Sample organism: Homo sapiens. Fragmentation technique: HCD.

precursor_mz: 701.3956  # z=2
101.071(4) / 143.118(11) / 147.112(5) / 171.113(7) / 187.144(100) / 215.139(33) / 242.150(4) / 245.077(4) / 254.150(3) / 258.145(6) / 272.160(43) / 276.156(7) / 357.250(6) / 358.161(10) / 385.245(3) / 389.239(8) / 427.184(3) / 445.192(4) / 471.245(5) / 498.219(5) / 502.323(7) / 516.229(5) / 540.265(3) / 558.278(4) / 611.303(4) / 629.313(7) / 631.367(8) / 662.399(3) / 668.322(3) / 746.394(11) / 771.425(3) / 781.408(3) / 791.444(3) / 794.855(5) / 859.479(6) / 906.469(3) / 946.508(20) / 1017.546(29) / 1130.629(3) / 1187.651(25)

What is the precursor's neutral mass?
First m/z − 1.00728, then × 2: 1400.777 Da.

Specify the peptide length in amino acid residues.
It contains 13 residues.

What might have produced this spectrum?
1) TLGLASIDELIEK	high, 99%

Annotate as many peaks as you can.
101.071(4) [unknown] / 143.118(11) [int. LG-28] / 147.112(5) [y1] / 171.113(7) [int. LG] / 187.144(100) [a2] / 215.139(33) [b2] / 242.150(4) [int. GLA] / 245.077(4) [int. DE] / 254.150(3) [b3-18] / 258.145(6) [y2-18] / 272.160(43) [b3] / 276.156(7) [y2] / 357.250(6) [a4] / 358.161(10) [int. IDE] / 385.245(3) [b4] / 389.239(8) [y3] / 427.184(3) [unknown] / 445.192(4) [int. SIDE] / 471.245(5) [int. IDEL] / 498.219(5) [unknown] / 502.323(7) [y4] / 516.229(5) [unknown] / 540.265(3) [unknown] / 558.278(4) [unknown] / 611.303(4) [unknown] / 629.313(7) [unknown] / 631.367(8) [y5] / 662.399(3) [unknown] / 668.322(3) [unknown] / 746.394(11) [y6] / 771.425(3) [b8] / 781.408(3) [unknown] / 791.444(3) [unknown] / 794.855(5) [unknown] / 859.479(6) [y7] / 906.469(3) [unknown] / 946.508(20) [y8] / 1017.546(29) [y9] / 1130.629(3) [y10] / 1187.651(25) [y11]

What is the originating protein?
Glycine dehydrogenase (decarboxylating), mitochondrial (GLDC, P23378), residues 81 to 93.

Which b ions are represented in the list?
b2, b3, b4 and b8.

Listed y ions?
y1, y2, y3, y4, y5, y6, y7, y8, y9, y10 and y11.

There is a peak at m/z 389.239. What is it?
For m/z 389.239, the assignment is y3: the last 3 residues (IEK), charge 1+.